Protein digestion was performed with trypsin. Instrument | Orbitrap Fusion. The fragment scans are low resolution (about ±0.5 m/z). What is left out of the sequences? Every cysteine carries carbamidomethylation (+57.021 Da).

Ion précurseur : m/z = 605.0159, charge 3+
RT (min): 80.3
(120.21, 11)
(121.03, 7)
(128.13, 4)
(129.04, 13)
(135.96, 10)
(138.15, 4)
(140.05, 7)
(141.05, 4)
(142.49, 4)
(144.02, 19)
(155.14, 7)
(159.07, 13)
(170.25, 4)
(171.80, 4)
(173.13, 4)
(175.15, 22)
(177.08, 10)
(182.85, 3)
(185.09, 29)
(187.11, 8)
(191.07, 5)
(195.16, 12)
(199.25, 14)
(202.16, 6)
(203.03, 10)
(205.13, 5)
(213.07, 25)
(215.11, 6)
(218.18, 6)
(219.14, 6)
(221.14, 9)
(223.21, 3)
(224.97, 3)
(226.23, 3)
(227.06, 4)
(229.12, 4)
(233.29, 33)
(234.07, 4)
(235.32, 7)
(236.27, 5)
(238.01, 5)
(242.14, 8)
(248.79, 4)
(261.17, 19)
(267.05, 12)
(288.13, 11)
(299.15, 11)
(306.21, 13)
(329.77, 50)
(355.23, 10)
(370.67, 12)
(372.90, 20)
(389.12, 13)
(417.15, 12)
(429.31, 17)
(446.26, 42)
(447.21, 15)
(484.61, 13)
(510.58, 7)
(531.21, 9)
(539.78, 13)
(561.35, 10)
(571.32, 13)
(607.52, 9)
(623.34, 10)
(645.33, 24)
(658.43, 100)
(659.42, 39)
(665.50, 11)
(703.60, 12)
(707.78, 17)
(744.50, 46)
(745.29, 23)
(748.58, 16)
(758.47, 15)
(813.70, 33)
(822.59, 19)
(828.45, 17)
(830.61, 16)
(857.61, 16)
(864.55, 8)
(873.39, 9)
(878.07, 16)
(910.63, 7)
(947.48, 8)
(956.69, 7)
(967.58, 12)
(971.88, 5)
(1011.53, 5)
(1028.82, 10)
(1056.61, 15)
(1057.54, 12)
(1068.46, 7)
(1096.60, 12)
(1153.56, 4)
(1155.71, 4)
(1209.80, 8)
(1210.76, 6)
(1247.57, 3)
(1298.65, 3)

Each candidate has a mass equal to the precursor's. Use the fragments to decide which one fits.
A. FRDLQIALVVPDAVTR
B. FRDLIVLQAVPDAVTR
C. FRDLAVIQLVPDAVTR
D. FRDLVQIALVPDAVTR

Choice B, FRDLIVLQAVPDAVTR.

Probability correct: 99%
Fragment ions: y1 (175.15) | y6^2+ (329.77) | b6^2+ (372.90) | b7^2+ or y4-NH3 (429.31) | y4 (446.26) | y4 isotope (447.21) | y5 (561.35) | b5 (645.33) | y6 (658.43) | y6 isotope (659.42) | b6 (744.50) | y8 (828.45) | b7 (857.61) | b8-H2O (967.58) | b9 (1056.61) | b9 isotope (1057.54) | b10 (1155.71)